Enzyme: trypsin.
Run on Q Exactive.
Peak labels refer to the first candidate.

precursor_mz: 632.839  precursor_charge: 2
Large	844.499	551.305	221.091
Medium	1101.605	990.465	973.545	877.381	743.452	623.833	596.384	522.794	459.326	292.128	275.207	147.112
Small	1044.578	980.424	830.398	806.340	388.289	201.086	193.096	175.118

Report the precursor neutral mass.
That works out to 1263.663 Da: (m/z − 1.00728) × 2.

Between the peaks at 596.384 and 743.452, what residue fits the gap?
Subtraction gives 147.068, which matches the residue mass of phenylalanine (F) (147.068).

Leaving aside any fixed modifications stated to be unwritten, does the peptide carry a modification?
No, nothing to report.

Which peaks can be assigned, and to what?
147.11 → y1 +K
275.21 → y2 +K
388.29 → y3 +L
459.33 → y4 +A
596.38 → y5 +H
743.45 → y6 +F
844.50 → y7 +T
973.55 → y8 +E
1044.58 → y9 +A
522.79 → y9²⁺
1101.61 → y10 +G
551.31 → y10²⁺
221.09 → b2 +YG
292.13 → b3 +A
806.34 → b7
877.38 → b8 +A
990.47 → b9 +L
193.10 → a2
623.83 → p-H2O²⁺
201.09 → internal AE

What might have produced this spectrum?
- YGAETFHALKK | firm

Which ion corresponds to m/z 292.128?
Assignment for m/z 292.128: b3, i.e. the first 3 residues (YGA), charge 1+.